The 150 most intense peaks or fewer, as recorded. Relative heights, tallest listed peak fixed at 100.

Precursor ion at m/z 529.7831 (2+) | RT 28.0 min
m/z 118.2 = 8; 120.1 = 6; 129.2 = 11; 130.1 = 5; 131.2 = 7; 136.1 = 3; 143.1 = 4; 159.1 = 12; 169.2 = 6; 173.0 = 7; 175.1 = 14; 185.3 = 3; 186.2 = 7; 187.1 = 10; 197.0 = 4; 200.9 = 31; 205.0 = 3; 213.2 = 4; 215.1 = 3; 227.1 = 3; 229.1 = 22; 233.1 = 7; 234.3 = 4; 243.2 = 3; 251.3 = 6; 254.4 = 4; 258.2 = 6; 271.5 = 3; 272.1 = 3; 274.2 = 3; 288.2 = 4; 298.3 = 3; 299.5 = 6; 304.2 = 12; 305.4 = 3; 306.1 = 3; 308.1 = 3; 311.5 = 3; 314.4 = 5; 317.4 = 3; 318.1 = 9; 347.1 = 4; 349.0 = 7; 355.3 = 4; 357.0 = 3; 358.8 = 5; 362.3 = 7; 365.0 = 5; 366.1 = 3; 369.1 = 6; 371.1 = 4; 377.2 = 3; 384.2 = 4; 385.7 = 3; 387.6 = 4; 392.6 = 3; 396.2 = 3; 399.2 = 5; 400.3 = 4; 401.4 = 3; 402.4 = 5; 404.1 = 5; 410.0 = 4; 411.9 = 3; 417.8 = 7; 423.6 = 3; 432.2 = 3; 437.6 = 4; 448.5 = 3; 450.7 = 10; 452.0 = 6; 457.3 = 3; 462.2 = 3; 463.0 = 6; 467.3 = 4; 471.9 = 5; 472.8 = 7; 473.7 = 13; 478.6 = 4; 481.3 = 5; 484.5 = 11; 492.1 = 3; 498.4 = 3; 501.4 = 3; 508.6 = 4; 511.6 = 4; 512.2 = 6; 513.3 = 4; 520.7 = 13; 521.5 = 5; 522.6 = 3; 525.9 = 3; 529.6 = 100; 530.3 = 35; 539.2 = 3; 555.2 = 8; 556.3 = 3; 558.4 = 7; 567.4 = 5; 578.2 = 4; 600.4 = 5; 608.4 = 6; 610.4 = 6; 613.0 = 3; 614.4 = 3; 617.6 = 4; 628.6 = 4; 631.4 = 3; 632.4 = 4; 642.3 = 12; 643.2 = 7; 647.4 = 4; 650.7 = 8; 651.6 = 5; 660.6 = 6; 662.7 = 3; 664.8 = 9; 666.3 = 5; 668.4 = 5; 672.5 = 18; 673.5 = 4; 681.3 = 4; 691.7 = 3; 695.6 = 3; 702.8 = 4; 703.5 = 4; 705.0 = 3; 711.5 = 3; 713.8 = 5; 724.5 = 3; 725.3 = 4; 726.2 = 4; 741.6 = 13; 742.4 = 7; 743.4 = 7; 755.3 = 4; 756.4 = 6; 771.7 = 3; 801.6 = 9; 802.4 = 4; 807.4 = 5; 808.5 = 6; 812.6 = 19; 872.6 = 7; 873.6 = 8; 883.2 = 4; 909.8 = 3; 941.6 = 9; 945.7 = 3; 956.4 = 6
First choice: SAVENGVNLR
Assignment confidence: 90%
Close rivals: none found
Molecular formula: C43H75N15O16
Theoretical neutral mass: 1057.5516 Da
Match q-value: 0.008
From protein: Glycine dehydrogenase (decarboxylating) (gcvP, A0AAX3WJE4)
Protein's organism: Methylorubrum extorquens
Assigned peaks: 131.2 (a2); 159.1 (b2); 175.1 (y1); 258.2 (b3); 288.2 (y2); 402.4 (y3); 450.7 (y8++); 484.5 (y4-NH3 or b5-NH3); 520.7 (prec-H2O++); 672.5 (y6); 673.5 (y6 iso1); 801.6 (y7); 802.4 (y7 iso1)

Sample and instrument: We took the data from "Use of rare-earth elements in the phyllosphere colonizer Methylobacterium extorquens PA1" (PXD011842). Sample organism: Methylorubrum extorquens PA1. Enzyme used for proteolysis: trypsin. The instrument was Orbitrap Fusion, and the fragmentation method was HCD. Fragments were measured at unit resolution, so match them within 0.5 m/z.